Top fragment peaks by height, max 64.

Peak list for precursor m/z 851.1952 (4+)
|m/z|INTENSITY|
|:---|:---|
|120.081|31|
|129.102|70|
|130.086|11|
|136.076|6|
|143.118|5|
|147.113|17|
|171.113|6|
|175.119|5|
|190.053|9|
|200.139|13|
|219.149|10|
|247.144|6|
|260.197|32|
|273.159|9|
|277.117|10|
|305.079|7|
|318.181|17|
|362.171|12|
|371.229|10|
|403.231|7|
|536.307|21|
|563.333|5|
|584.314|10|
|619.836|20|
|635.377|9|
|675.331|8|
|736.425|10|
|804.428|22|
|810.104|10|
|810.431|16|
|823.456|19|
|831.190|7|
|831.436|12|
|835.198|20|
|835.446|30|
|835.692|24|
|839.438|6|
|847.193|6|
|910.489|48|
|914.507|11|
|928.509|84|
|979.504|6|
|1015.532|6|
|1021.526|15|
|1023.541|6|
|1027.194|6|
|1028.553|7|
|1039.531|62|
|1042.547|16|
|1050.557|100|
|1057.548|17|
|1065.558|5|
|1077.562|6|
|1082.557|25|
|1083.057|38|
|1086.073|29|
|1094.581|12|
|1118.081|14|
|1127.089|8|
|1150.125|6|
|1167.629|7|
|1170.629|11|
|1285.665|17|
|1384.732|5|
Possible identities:
1) (+42.01)-M(+15.99)DVFLMIRRHKTTIFTDAKESSTVFELK: probable
Formula: C152H245N39O45S2
Mass error: -0.2 ppm
Share of listed intensity explained: 54%
Taxon: Homo sapiens
Precursor neutral mass: 3400.752 Da
Assignments: 120.081 imm F | 129.102 y1-18 | 130.086 y1-17 | 147.113 y1 | 190.053 b1 | 200.139 internal-AK | 219.149 internal-VF-28 | 247.144 internal-VF | 260.197 y2 | 277.117 internal-FE | 305.079 b2 | 362.171 internal-DVF | 371.229 y3-18 | 403.231 y7-18^2+ | 536.307 y4 | 584.314 y10^2+ | 619.836 y11^2+ | 635.377 y5 | 736.425 y6 | 823.456 y7 | 831.436 b20^3+ | 835.198 prec-64^4+ | 835.446 b13-18^2+ | 910.489 y8 | 1021.526 y9-18 | 1039.531 y9 | 1082.557 b17^2+ | 1083.057 y19-17^2+ | 1118.081 b18^2+ | 1167.629 y10

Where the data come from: Taxon: Homo sapiens. The digesting enzyme was trypsin. Dissociation method: HCD.